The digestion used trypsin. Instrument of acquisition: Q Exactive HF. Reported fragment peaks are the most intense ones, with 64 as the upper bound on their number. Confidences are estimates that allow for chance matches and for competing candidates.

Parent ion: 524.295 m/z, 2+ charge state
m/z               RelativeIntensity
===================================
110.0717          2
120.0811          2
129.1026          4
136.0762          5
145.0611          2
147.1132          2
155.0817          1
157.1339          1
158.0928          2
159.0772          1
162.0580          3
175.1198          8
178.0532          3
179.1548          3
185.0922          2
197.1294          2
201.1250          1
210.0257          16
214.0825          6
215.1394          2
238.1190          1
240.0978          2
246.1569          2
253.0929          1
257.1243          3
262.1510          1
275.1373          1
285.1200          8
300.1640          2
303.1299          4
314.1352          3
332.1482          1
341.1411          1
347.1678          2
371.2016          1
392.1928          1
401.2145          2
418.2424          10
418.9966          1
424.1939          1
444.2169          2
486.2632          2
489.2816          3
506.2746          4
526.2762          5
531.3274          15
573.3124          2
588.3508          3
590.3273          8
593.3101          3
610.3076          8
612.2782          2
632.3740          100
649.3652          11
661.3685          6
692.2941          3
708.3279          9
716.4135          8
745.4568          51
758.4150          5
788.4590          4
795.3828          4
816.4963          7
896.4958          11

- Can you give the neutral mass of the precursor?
  1046.575 Da, found by subtracting 1.00728 from the m/z and multiplying the difference by 2.

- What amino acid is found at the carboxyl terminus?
  Arginine (R)

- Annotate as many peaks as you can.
  y1 175.1198
y2 246.1569
y4 418.2424
y5 531.3274
y6 632.3740
y7 745.4568
y8 816.4963
b2 145.0611
b4 303.1299
y1-NH3 158.0928
y3-NH3 300.1640
y4-NH3 401.2145
b3-H2O 214.0825
b4-H2O 285.1200
a4 275.1373
internal SA 159.0772
internal IT-H2O 197.1294
internal IT 215.1394

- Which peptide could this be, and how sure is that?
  {"SGSAITITAAR": 0.99}

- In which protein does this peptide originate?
  FAS1 domain-containing protein (CHLRE_17g745097v5, A0A2K3CS22), residues 827 to 837.

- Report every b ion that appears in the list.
  b2 and b4.